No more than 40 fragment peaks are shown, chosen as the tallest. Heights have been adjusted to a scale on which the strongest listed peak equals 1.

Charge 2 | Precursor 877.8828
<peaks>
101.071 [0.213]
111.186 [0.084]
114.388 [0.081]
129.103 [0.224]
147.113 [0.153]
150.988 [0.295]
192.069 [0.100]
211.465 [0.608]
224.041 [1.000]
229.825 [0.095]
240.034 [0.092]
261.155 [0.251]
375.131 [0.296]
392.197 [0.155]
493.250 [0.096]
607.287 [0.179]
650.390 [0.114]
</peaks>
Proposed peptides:
#1 MDQFNQQQQSQMNK, probability 90%
Modified residues: none
Formula: C70H111N23O26S2
Calculated mass: 1753.7512 Da
Precursor mass error: -0.1 ppm
Backbone bonds with an ion: 5 of 13
Source protein: Spore coat protein F-like protein YhcQ (yhcQ, P54601)
Residues: 1-14
Organism: Bacillus subtilis
Labelled peaks: 375.131: b3, 261.155: y2, 129.103: y1-H2O, 101.071: imm. Q, 607.287: y5, 392.197: y3, 147.113: y1

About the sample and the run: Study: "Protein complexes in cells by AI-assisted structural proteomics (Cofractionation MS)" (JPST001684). The biological source of the sample is Bacillus subtilis subsp. subtilis str. 168. Sample details: strain: 168. Peptides were produced with trypsin as the protease. What were the spectra measured on? Q Exactive.